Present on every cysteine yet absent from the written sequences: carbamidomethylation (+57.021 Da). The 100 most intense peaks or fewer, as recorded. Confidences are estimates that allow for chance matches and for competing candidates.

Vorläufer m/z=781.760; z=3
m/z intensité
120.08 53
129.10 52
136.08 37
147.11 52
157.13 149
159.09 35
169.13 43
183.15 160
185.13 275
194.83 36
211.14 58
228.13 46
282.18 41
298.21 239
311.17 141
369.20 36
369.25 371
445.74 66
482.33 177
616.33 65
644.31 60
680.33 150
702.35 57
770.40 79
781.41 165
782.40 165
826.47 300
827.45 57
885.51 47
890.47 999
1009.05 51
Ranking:
1. AIIAIITNPVNSM[+15.9949]VPIASEVM[+15.9949]K (fairly high)
Molecular formula: C103H179N25O32S2 | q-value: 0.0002 | Protein match: Malate dehydrogenase (LOC113495992, A0A7E5VRR1) | Protein's organism: Trichoplusia ni | Neutral mass: 2342.258 Da | Order not fixed by the main ion series: A1-I2, I6-V14, P15-I16, A17-M21
Annotation: 890.47 -> y8 | 369.25 -> b4 | 826.47 -> y8-CH4SO | 185.13 -> b2 | 298.21 -> b3 | 482.33 -> b5 | 183.15 -> internal PI-CO | 680.33 -> y6 | 157.13 -> a2 | 311.17 -> internal NPV | 445.74 -> y8 2+ | 644.31 -> internal PVNSM[+15.9949]V | 211.14 -> internal PI | 147.11 -> y1 | 129.10 -> y1-H2O | 282.18 -> internal PIA

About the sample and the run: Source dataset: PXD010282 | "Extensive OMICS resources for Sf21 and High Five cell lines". The study's record names Spodoptera frugiperda and Trichoplusia ni. Sample conditions: strain: High Five; material: cells; extract: tryptic peptides, high pH reversed-phase prefractionated; method: MaxQuant Andromeda peak list, HCD FTMS. The enzyme used for digestion was trypsin. Fragment m/z values are singly charged equivalents where a charge could be assigned, and as recorded otherwise.